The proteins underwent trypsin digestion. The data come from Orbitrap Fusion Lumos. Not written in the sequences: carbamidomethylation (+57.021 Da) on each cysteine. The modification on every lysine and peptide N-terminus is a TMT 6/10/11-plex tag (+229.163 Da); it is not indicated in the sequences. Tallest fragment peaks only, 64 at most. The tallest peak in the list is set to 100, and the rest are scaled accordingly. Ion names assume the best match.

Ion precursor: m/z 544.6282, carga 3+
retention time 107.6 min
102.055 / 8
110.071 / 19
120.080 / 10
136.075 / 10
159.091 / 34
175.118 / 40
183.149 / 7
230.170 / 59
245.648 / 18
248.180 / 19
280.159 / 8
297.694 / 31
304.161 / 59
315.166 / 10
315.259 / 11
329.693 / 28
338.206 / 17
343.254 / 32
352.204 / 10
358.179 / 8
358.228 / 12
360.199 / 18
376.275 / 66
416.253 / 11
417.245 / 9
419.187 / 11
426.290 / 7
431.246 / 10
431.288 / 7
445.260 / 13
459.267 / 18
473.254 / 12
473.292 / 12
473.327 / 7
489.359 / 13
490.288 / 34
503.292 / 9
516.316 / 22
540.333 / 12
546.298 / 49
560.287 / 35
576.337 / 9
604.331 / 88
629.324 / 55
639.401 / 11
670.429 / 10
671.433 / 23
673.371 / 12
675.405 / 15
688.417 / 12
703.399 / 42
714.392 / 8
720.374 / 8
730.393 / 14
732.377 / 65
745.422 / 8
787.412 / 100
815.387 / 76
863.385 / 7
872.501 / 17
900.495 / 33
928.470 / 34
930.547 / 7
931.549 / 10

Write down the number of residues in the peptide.
Number of residues: 13.

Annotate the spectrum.
102.055: E immonium | 159.091: W immonium | 175.118: y1 | 230.170: cleaved tag | 358.179: y6-17^2 | 360.199: y3 | 431.246: b2 | 459.267: y4 | 546.298: y5 | 560.287: b3 | 673.371: b4 | 730.393: b5 | 732.377: y6 | 787.412: b6 | 872.501: a7 | 900.495: b7

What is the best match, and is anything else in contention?
  NSELGGIWSVGQR - 0.99
Probably mixed in: IM(ox)NVIGEPIDER [z=3] - 304.161: y2 | 419.187: y3 | 490.288: b2 | 604.331: b3 | 629.324: y5 | 703.399: b4 | 815.387: y7 | 928.470: y8